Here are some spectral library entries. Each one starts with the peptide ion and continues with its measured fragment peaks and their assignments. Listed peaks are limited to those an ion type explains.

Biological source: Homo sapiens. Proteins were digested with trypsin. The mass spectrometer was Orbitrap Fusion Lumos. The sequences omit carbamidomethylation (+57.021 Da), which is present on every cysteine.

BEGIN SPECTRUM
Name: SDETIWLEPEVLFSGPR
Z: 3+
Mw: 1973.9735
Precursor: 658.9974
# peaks
m/z 159.091 I 16 Imm-W; m/z 175.071 I 5 a2; m/z 175.118 I 10 y1; m/z 187.143 I 7 internal TI-CO
m/z 197.128 I 4 internal TI-H2O; m/z 199.107 I 13 internal EP-CO; m/z 203.066 I 16 b2; m/z 215.138 I 7 internal TI
m/z 227.102 I 30 internal EP; m/z 243.133 I 4 internal LE; m/z 245.075 I 4 internal DE; m/z 255.148 I 6 y2-NH3
m/z 261.159 I 4 internal LF; m/z 272.174 I 27 y2; m/z 300.170 I 15 internal IW; m/z 308.164 I 4 internal PEV-H2O
m/z 312.165 I 5 y3-NH3; m/z 326.171 I 19 internal PEV; m/z 329.193 I 18 y3; m/z 332.109 I 8 b3
m/z 383.205 I 4 internal TIW-H2O; m/z 401.219 I 5 internal TIW; m/z 415.146 I 30 b4-H2O; m/z 416.226 I 33 y4
m/z 429.216 I 9 internal WLE; m/z 433.157 I 17 b4; m/z 439.254 I 7 internal PEVL; m/z 501.276 I 26 y9 2+
m/z 528.233 I 23 b5-H2O; m/z 546.246 I 10 b5; m/z 563.296 I 66 y5; m/z 676.379 I 49 y6
m/z 714.310 I 9 b6-H2O; m/z 732.320 I 13 b6; m/z 775.448 I 47 y7; m/z 845.413 I 9 b7
m/z 904.491 I 25 y8; m/z 956.430 I 5 b8-H2O; m/z 974.451 I 6 b8; m/z 1001.542 I 100 y9
m/z 1130.587 I 17 y10; m/z 1243.666 I 6 y11
END SPECTRUM
Probability correct: 0.99